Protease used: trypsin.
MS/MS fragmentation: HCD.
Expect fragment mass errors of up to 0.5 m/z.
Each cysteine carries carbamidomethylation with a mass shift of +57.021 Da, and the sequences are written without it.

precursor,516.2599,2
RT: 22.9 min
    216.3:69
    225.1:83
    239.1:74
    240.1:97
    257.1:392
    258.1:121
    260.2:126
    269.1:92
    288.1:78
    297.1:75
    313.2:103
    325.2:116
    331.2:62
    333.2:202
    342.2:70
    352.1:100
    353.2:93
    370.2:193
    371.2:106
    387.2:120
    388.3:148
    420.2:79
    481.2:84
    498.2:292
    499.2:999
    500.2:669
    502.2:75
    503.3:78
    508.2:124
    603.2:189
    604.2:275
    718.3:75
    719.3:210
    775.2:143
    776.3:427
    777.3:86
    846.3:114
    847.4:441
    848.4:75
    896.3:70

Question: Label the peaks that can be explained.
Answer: 288.1 [y(2) +LR]; 387.2 [y(3) +V]; 502.2 [y(4) +D]; 603.2 [y(5) +T]; 718.3 [y(6) +D]; 775.2 [y(7) +G]; 388.3 [y(7) 2+]; 846.3 [y(8) +A]; 257.1 [b(3) +ANA]; 370.2 [y(3)-NH3]; 239.1 [b(3)-H2O]; 240.1 [b(3)-NH3]; 297.1 [b(4)-NH3]

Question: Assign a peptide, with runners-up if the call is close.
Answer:
  ANAGDTDVLR: 99%

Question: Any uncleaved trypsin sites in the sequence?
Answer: The peptide contains none.